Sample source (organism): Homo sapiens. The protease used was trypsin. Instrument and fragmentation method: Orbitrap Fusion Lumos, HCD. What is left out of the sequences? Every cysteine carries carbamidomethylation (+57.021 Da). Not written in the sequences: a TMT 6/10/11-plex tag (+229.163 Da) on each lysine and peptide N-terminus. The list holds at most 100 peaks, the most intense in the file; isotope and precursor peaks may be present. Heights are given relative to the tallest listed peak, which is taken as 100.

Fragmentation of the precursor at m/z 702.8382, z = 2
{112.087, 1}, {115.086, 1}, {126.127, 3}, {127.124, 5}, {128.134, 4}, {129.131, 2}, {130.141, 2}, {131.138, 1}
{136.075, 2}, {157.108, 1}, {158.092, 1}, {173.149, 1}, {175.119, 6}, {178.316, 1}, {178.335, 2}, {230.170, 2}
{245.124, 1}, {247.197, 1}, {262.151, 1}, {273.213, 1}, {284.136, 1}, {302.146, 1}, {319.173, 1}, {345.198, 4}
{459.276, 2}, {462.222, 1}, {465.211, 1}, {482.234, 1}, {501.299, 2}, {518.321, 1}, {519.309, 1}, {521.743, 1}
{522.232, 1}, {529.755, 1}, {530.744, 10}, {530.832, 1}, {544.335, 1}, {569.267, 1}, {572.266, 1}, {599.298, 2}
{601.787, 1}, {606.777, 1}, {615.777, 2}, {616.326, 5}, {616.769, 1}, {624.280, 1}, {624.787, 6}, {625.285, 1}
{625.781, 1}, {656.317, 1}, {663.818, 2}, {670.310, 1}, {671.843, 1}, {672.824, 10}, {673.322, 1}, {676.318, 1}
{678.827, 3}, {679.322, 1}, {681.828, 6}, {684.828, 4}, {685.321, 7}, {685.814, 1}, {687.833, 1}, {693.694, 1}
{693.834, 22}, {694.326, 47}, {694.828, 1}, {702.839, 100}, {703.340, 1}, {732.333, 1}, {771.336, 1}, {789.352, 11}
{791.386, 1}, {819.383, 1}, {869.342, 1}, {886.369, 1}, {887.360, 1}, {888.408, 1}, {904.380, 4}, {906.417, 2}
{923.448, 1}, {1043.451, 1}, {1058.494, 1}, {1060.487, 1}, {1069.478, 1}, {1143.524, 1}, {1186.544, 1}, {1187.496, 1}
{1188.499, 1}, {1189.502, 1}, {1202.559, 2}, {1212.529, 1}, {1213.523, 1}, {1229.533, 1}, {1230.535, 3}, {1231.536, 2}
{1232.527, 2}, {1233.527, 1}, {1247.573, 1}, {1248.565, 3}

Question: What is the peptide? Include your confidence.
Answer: DRDGYSYGSR
How sure: confident

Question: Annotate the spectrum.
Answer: 112.087 (imm R-NH3), 126.127 (reporter ion), 127.124 (reporter ion), 128.134 (reporter ion), 129.131 (reporter ion), 130.141 (reporter ion), 131.138 (reporter ion), 136.075 (imm Y), 157.108 (y1-H2O), 158.092 (y1-NH3), 175.119 (y1), 230.170 (cleaved tag), 245.124 (y2-NH3), 262.151 (y2), 302.146 (y3-NH3), 319.173 (y3), 345.198 (b1), 462.222 (b6++), 465.211 (y4-NH3), 482.234 (y4), 501.299 (b2), 521.743 (y9-H2O++), 522.232 (y9-NH3++), 530.744 (y9++), 569.267 (y5), 572.266 (b8++), 599.298 (b3-NH3), 606.777 (b9-H2O++), 615.777 (b9++), 616.326 (b3), 656.317 (b4-NH3), 693.834 (precursor-H2O++), 694.326 (precursor-NH3++), 694.828 (precursor-NH3++ 13C), 702.839 (precursor++), 703.340 (precursor++ 13C), 732.333 (y6), 771.336 (y7-H2O), 789.352 (y7), 819.383 (b5-NH3), 886.369 (y8-H2O), 887.360 (y8-NH3), 904.380 (y8), 906.417 (b6-NH3), 923.448 (b6), 1043.451 (y9-NH3), 1060.487 (y9), 1069.478 (b7-NH3), 1143.524 (b8)

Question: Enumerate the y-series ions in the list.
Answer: y1, y2, y3, y4, y5, y6, y7, y8 and y9.